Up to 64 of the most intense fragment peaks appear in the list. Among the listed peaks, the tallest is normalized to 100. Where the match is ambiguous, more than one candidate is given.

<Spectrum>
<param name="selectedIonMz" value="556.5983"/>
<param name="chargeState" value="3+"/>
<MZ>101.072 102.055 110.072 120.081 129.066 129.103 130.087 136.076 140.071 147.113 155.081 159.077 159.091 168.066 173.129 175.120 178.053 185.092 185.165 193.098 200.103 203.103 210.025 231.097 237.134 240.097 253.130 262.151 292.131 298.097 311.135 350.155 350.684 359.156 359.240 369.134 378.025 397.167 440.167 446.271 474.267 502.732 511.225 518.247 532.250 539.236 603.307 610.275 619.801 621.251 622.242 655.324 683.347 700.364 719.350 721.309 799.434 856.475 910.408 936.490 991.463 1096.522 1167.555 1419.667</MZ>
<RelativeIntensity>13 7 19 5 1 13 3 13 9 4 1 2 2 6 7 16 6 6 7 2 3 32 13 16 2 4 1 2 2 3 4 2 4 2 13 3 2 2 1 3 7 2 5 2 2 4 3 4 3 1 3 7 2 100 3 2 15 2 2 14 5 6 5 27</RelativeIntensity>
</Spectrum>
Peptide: TEQAAAC[Carbamidomethyl]HVPEDAIR [99%]
Elemental formula: C68H110N22O25S
Theoretical neutral mass: 1666.7733 Da
Precursor mass error: -0.1 ppm
Share of listed intensity explained: 62%
Protein match: Flagellar attachment zone protein 1 (FAZ1, Q585H6)
Position in protein: 462-476
Protein's organism: Trypanosoma brucei
Residues whose order the peaks leave open: T1-E2, A13-I14
Fragment assignments: 700.36 = y6, 203.10 = a2, 110.07 = immonium H, 231.10 = b2, 175.12 = y1, 799.43 = y7, 936.49 = y8, 359.24 = y3, 101.07 = immonium Q, 102.06 = immonium E, 655.32 = y12^2, 474.27 = y4, 1096.52 = y9, 1167.56 = y10, 350.68 = y6^2, 619.80 = y11^2, 603.31 = y5, 369.13 = AC[Carbamidomethyl]H internal, 298.10 = C[Carbamidomethyl]H internal, 719.35 = y13^2, 200.10 = QA internal, 397.17 = C[Carbamidomethyl]HV internal, 359.16 = b3, 237.13 = HV internal

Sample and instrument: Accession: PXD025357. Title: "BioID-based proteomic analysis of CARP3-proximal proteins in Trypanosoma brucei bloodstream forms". The origin of the sample is Trypanosoma brucei. Conditions of this sample: material: cells; time: bloodstream form. Protease: trypsin. Source instrument: Q Exactive. Multiply charged fragments may be listed at their singly charged m/z, since the data were charge-deconvoluted.